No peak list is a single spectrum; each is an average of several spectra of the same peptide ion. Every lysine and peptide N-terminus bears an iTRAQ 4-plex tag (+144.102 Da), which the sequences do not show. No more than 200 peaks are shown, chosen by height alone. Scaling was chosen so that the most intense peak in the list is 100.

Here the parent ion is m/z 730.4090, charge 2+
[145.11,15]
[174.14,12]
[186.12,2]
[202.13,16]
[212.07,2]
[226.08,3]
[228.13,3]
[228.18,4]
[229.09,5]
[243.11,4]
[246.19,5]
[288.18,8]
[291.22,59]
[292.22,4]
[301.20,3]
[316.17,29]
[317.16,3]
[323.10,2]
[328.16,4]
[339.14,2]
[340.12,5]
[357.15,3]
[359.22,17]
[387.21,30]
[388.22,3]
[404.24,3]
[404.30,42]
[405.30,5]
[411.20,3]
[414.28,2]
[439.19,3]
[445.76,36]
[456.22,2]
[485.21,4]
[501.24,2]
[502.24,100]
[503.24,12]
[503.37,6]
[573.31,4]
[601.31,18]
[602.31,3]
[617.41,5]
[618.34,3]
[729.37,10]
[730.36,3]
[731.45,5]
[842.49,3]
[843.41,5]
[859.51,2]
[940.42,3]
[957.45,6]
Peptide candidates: {"GNADVQNNVLK": "99%"}
Molecular formula: C56[13C]6H106N18[15N]2O20
Calculated mass: 1458.8034 Da
Share of listed intensity explained: 81%
From protein: Glycine dehydrogenase (decarboxylating) 1, mitochondrial (GLDP1, Q94B78)
Protein positions: 959-969
Protein's organism: Arabidopsis thaliana
Residues whose order the peaks leave open: Q6-N7
Annotation: 145.11: whole tag, 174.14: a1, 202.13: b1, 228.13: int VQ, 229.09: int NN, 243.11: int QN, 288.18: a2, 291.22: y1, 292.22: y1 isotope, 316.17: b2, 328.16: int NNV, 357.15: int QNN, 359.22: a3, 387.21: b3, 388.22: b3 isotope, 404.30: y2, 405.30: y2 isotope, 456.22: int VQNN, 485.21: b4-NH3, 502.24: b4, 503.24: b4 isotope, 503.37: y3, 573.31: a5, 601.31: b5, 602.31: b5 isotope, 617.41: y4, 842.49: y6-NH3, 843.41: b7, 859.51: y6, 940.42: b8-NH3, 957.45: b8

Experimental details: Source organism: Arabidopsis thaliana. The fragments were produced by HCD.